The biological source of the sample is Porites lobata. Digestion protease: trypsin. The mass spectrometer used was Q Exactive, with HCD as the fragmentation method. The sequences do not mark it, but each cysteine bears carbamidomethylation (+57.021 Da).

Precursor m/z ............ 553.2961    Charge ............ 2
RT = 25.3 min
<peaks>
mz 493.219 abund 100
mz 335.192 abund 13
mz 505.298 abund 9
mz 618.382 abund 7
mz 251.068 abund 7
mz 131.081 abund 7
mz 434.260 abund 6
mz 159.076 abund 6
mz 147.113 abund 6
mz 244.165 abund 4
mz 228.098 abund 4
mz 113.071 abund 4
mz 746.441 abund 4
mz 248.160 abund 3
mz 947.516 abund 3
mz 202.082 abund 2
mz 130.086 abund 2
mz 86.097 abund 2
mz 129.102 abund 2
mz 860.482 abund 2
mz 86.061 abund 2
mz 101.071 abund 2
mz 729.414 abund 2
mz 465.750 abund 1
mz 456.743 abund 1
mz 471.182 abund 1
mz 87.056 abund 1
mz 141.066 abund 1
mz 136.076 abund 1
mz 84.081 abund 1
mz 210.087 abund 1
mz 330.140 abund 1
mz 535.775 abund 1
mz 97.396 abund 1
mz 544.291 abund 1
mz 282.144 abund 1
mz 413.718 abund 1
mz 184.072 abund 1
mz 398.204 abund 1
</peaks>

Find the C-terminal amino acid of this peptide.
K, lysine.

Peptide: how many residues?
Peptide length = 11 residues.

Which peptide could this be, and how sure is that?
1) GTSNQLAVSTK	secure

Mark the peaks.
y1 (147.11); y2 (248.16); y3 (335.19); y4 (434.26); y5 (505.30); y6 (618.38); y7 (746.44); y8 (860.48); y9 (947.52); b2 (159.08); y1-H2O (129.10); y1-NH3 (130.09); y7-NH3 (729.41); y9-NH3²⁺ (465.75); b2-H2O (141.07); b3-H2O (228.10); b5-NH3 (471.18); a2 (131.08); precursor-H2O²⁺ (544.29); int. SNQ (330.14); imm(K-NH3) (84.08); imm(L/I) (86.10); imm(N) (87.06); imm(Q) (101.07)

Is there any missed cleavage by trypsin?
No missed cleavages.

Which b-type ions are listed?
b2.

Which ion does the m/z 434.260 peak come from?
Peak m/z 434.260 -> y4: the last 4 residues (VSTK), charge 1+.